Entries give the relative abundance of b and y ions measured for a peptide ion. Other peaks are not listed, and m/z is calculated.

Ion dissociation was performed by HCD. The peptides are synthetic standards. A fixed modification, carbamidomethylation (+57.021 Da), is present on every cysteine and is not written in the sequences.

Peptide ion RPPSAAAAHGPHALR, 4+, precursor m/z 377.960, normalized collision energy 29
175.1190,0.55 y1+
254.1611,0.72 b2+
394.2197,0.91 y7++
429.7383,0.41 y8++
430.2303,0.37 b9++
438.2459,0.38 b4+
465.2568,0.94 y9++
500.7754,1.00 y10++
509.2831,0.97 b5+
580.3202,0.54 b6+
593.3518,0.37 y5+
650.3733,0.51 y6+

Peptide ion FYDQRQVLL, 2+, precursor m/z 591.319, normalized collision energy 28
132.1019,0.11 y1+
245.1860,0.40 y2+
311.1390,0.16 b2+
344.2544,0.01 y3+
355.6665,0.01 b5++
419.6957,0.33 b6++
426.1660,0.07 b3+
469.2299,0.29 b7++
517.7851,0.02 y8++
525.7720,0.06 b8++
554.2245,0.01 b4+
628.4141,0.07 y5+
710.3256,0.07 b5+
756.4727,0.23 y6+
838.3842,0.31 b6+
871.4996,0.80 y7+
937.4526,1.00 b7+
1034.5629,0.17 y8+
1050.5367,0.21 b8+

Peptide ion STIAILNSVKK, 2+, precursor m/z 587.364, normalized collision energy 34
147.1128,0.06 y1+
189.0870,0.26 b2+
275.2078,0.16 y2+
302.1711,0.22 b3+
344.7213,0.01 y6++
373.2082,0.31 b4+
374.2762,0.04 y3+
401.2633,0.06 y7++
436.7818,0.08 y8++
461.3082,0.09 y4+
486.2922,0.05 b5+
493.3239,0.15 y9++
543.8477,0.02 y10++
575.3511,0.25 y5+
599.3763,0.01 b6+
688.4352,0.62 y6+
800.4512,0.01 b8+
801.5193,0.58 y7+
872.5564,1.00 y8+
985.6404,0.25 y9+
1086.6881,0.01 y10+

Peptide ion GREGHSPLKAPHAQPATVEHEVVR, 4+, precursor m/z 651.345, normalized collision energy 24
175.1190,0.11 y1+
312.6461,0.25 b6++
320.1823,0.39 y5++
373.2558,0.15 y3+
384.7036,0.10 y6++
417.7145,0.13 b8++
481.7620,0.31 b9++
484.7616,0.10 y8++
489.5919,1.00 b14+++
491.5917,0.10 y13+++
502.2984,0.21 y4+
517.2805,0.66 b10++
521.9428,0.11 b15+++
523.9426,0.49 y14+++
537.2528,0.15 b5+
545.6218,0.48 b16+++
547.6216,0.17 y15+++
565.8069,0.11 b11++
568.8066,0.96 y10++
579.3044,0.25 b17+++
612.3272,0.18 b18+++
624.2849,0.23 b6+
632.8359,0.14 y11++
634.3364,0.32 b12++
639.3573,0.37 y5+
655.3414,0.35 b19+++
660.3655,0.38 y18+++
668.3544,0.15 y12++
669.8549,0.16 b13++
689.3762,0.14 y19+++
701.0277,0.29 b20+++
733.8842,0.89 b14++
736.8839,0.14 y13++
744.0419,0.21 b21+++
754.0697,0.08 y21+++
768.3999,0.32 y6+
777.0647,0.13 b22+++
785.4102,0.65 y14++
810.0875,0.14 b23+++
820.9288,0.22 y15++
867.4683,0.17 y7+
868.4530,0.17 b17++
884.9763,0.15 y16++
917.9872,0.13 b18++
962.5167,0.16 b9+
968.5160,0.29 y8+
982.5085,0.30 b19++
990.0447,0.10 y18++
1033.5537,0.20 b10+
1033.5607,0.20 y19++
1039.5531,0.10 y9+
1136.6058,0.51 y10+

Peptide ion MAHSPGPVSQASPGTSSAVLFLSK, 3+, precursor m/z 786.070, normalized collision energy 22
147.1128,0.07 y1+
234.1448,0.06 y2+
347.2289,0.05 y3+
389.1892,0.05 b8++
427.1758,0.05 b4+
432.7053,0.04 b9++
494.2973,0.08 y4+
496.7346,0.21 b10++
532.2531,0.57 b11++
575.7691,0.64 b12++
603.8401,1.00 y12++
607.3813,0.05 y5+
624.2955,0.04 b13++
647.3561,0.28 y13++
652.8062,0.05 b14++
678.3028,0.03 b7+
703.3301,0.07 b15++
777.3712,0.58 b8+
790.4199,0.05 y16++
951.5510,0.08 y9+
992.4619,0.06 b10+
1063.4989,0.13 b11+
1109.6201,0.07 y11+
1150.5310,0.27 b12+
1206.6729,0.63 y12+
1293.7048,0.15 y13+

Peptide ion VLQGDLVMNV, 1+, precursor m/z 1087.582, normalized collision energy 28
341.2183,0.28 b3+
363.1697,0.20 y3+
513.2667,1.00 b5+
626.3508,0.76 b6+
725.4192,0.78 b7+
856.4597,0.33 b8+
970.5026,0.31 b9+

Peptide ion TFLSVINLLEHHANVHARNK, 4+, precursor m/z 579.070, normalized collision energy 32
147.1128,0.22 y1+
249.1234,0.98 b2+
261.1557,0.10 y2+
362.2074,0.10 b3+
449.2395,0.08 b4+
488.2939,0.11 y4+
523.7838,0.11 y9++
551.6291,0.17 y14+++
589.3238,0.39 y15+++
592.3132,0.24 y10++
609.3284,0.06 b16+++
622.3466,0.37 y16+++
625.3528,0.13 y5+
651.3573,0.93 y17+++
656.8345,0.32 y11++
689.0520,1.00 y18+++
713.3765,0.57 y12++
738.4039,0.12 b13++
769.9186,0.31 y13++
826.9401,0.96 y14++
838.4642,0.08 y7+
883.4821,0.63 y15++
909.5013,0.09 y8+
933.0163,0.21 y16++
976.5323,0.21 y17++

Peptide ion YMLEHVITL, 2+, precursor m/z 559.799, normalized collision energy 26
132.1019,0.31 y1+
233.1496,1.00 y2+
295.1111,0.27 b2+
337.6520,0.01 b5++
346.2336,0.03 y3+
387.1862,0.10 b6++
408.1952,0.03 b3+
443.7282,0.05 b7++
494.2520,0.14 b8++
537.2377,0.02 b4+
582.3610,0.07 y5+
674.2966,0.15 b5+
711.4036,0.07 y6+
773.3651,0.60 b6+
824.4876,0.49 y7+
886.4492,0.81 b7+
955.5281,0.14 y8+
987.4968,0.23 b8+

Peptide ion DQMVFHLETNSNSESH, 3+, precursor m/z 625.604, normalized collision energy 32
156.0768,1.00 y1+
243.1088,0.10 y2+
244.0928,0.25 b2+
375.1333,0.02 b3+
459.1834,0.03 y4+
573.2263,0.04 y5+
627.7709,0.09 y11++
660.2584,0.05 y6+
701.3051,0.05 y12++
750.8393,0.04 y13++
816.3596,0.11 y14++
816.8516,0.08 b14++
875.3489,0.05 y8+
1004.3915,0.06 y9+
1117.4756,0.06 y10+

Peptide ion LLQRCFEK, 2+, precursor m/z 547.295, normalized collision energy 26
147.1128,0.58 y1+
227.1754,0.22 b2+
276.1554,0.17 y2+
336.1865,0.02 b5++
355.2340,0.03 b3+
409.7207,0.03 b6++
423.2238,0.04 y3+
434.2107,0.32 y6++
474.2420,0.18 b7++
490.7527,0.42 y7++
511.3351,0.08 b4+
583.2545,0.08 y4+
671.3657,0.07 b5+
739.3556,0.13 y5+
818.4341,0.28 b6+
867.4141,0.51 y6+
947.4767,1.00 b7+
980.4982,0.06 y7+

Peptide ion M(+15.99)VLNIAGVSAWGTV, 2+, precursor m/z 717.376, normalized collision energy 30
118.0863,0.30 y1+
219.1339,1.00 y2+
247.1111,0.67 b2+
276.1554,0.21 y3+
360.1952,0.82 b3+
462.2347,0.49 y4+
474.2381,0.52 b4+
587.3221,0.87 b5+
658.3593,0.39 b6+
715.3807,0.29 b7+
814.4492,0.56 b8+
972.5182,0.23 b10+
1215.6190,0.15 b12+